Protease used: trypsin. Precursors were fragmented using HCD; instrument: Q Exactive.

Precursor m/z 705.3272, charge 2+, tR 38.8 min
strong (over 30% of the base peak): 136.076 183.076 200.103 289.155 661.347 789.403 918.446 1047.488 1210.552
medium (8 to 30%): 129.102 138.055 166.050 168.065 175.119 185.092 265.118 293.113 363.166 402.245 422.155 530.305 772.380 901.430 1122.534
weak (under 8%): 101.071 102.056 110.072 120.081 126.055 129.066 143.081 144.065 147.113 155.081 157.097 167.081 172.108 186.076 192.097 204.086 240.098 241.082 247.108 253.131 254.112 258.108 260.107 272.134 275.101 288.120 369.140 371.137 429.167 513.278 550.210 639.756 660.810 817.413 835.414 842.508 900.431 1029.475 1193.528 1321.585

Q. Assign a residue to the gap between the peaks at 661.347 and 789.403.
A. Observed 128.056, residue mass 128.059, matched to glutamine (Q).

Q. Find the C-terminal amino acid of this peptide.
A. Arginine (R)

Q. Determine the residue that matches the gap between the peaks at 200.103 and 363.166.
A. The observed gap, 163.063, agrees with the residue mass of tyrosine (Y), 163.063.

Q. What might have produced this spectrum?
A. AQYEEQMQINR
Probability correct: 99%

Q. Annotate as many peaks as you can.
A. 200.103 -> b_2, 1210.552 -> y_9, 918.446 -> y_7, 1047.488 -> y_8, 183.076 -> b_2-NH3, 789.403 -> y_6, 661.347 -> y_5, 136.076 -> Y immonium, 530.305 -> y_4, 175.119 -> y_1, 402.245 -> y_3, 293.113 -> int. YE, 265.118 -> int. YE-CO, 363.166 -> b_3, 772.380 -> y_6-NH3, 422.155 -> int. YEE, 272.134 -> y_2-NH3, 102.056 -> E immonium, 1029.475 -> y_8-H2O, 101.071 -> Q immonium, 172.108 -> a_2, 1193.528 -> y_9-NH3, 900.431 -> y_7-H2O, 1321.585 -> y_10-NH3, 258.108 -> int. EQ, 260.107 -> int. QM, 513.278 -> y_4-NH3, 240.098 -> int. EQ-H2O, 660.810 -> y_10-H2O^2, 275.101 -> int. YE-H2O, 550.210 -> int. QYEE

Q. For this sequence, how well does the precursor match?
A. Taking 705.3275 as the calculated m/z, the error equals -0.5 ppm.